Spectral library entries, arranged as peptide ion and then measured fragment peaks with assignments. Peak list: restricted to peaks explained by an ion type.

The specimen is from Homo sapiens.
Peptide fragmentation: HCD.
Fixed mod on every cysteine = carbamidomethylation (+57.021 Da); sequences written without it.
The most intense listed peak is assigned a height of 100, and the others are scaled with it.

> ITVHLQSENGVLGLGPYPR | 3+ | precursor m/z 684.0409
110.0719 6 H immonium
127.0874 3 int. GP-CO
136.0763 4 Y immonium
143.1182 5 int. LG-CO
155.0823 1 int. GP
158.0931 2 y1-NH3
171.1133 5 int. LG
172.0722 3 int. NG
175.1196 7 y1
187.1438 2 a2
217.0819 4 int. SE
237.1355 2 int. VH
251.1502 4 int. HL
255.1456 19 y2-NH3
266.6479 2 y4++
271.1397 4 int. NGV
272.1721 22 y2
331.1248 2 int. SEN
338.1826 4 int. TVH
388.1477 2 int. SENG
423.2713 2 a4
433.2577 2 b4-H2O
435.2367 5 y3
451.2649 7 b4
532.2895 51 y4
536.3571 2 a5
540.2802 3 b10++
564.3530 7 b5
572.2874 6 y5-NH3
589.3105 100 y5
674.4010 2 b6-H2O
692.4118 9 b6
702.3931 16 y6
742.3931 2 y7-NH3
759.4161 73 y7
872.5012 31 y8
908.4862 4 b8
1061.5439 3 b10-H2O
1062.5321 1 b10-NH3
1079.5514 14 b10
1161.5975 3 b11-NH3
1178.6155 8 b11
Certainty: 99%

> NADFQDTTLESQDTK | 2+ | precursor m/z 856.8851
120.0810 15 F immonium
129.1022 3 y1-H2O
147.1127 3 y1
158.0921 36 a2
169.0605 23 b2-NH3
186.0871 100 b2
235.1078 9 int. DF-CO
244.0912 7 int. QD
248.1597 20 y2
263.1015 8 int. DF
276.1347 12 int. FQ
283.1021 9 b3-H2O
284.0871 12 b3-NH3
301.1137 61 b3
363.1861 19 y3
391.1606 12 int. DFQ
420.1860 7 a4
448.1831 21 b4
473.2366 4 y4-H2O
491.2442 11 y4
506.1869 3 int. DFQD
560.2632 4 y5-H2O
576.2440 7 b5
578.2766 66 y5
689.3165 15 y6-H2O
707.3184 43 y6
802.3909 3 y7-H2O
820.4038 37 y7
847.8810 4 parent-H2O++
921.4527 35 y8
1005.4798 3 y9-NH3
1022.4999 46 y9
1119.5154 14 y10-H2O
1137.5247 79 y10
1247.5751 4 y11-H2O
1248.5680 26 y11-NH3
1265.5826 35 y11
1412.6534 22 y12
Certainty: 99%

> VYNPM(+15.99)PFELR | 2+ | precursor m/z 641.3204
136.0762 36 Y immonium
175.1193 6 y1
235.1448 67 a2
263.1397 49 b2
288.2036 29 y2
377.1822 27 b3
404.7043 5 y6++
453.2328 28 y7++
510.2516 13 y8++
661.3679 63 y5
808.4089 5 y6
841.4595 40 y7-CH4SO
905.4577 100 y7
1019.4999 23 y8
Certainty: 99%

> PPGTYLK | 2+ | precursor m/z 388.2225
129.1029 26 y1-H2O
130.0870 23 y1-NH3
136.0761 11 Y immonium
147.1134 25 y1
155.0821 5 int. PG
167.1184 1 a2
195.1133 1 b2
237.1239 17 int. TY-CO
238.1185 10 int. PGT-H2O
242.1874 1 y2-H2O
252.1356 2 b3
256.1302 15 int. PGT
260.1971 9 y2
265.1205 2 int. TY
304.1298 5 int. GTY-H2O
322.1413 3 int. GTY
330.6896 2 y6-H2O++
335.1729 2 b4-H2O
339.6958 53 y6++
353.1830 7 b4
419.1940 21 int. PGTY
423.2638 6 y3
488.2519 14 a5
498.2378 5 b5-H2O
516.2477 25 b5
524.3102 2 y4
532.2785 18 int. PGTYL
581.3318 21 y5
601.3363 16 a6
629.3337 8 b6
660.3749 9 y6-H2O
678.3844 100 y6
Certainty: 99%

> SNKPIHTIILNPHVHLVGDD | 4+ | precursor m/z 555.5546
110.0717 53 H immonium
134.0449 100 y1
173.0558 55 int. GD
187.1443 21 int. TI-CO
202.0825 35 b2
215.1393 17 int. TI
231.0618 18 y2-H2O
249.0719 54 y2
272.1250 17 int. VGD
306.0924 32 y3
313.1520 15 b3-NH3
339.1905 34 b6++
380.7108 14 b7-H2O++
389.7141 32 b7++
405.1606 19 y4
446.2593 19 b8++
502.7982 20 b9++
522.3028 31 b14+++
551.0521 24 parent-H2O++++
551.3082 16 parent-H2O++++ isotope
567.9903 78 b15+++
605.6850 20 b16+++
616.3619 21 b11++
677.3783 15 b6
696.0624 14 b19+++
733.4145 21 b13++
774.4400 23 b14-NH3++
782.9524 17 b14++
783.4545 22 b14++ isotope
851.4847 39 b15++
Certainty: 99%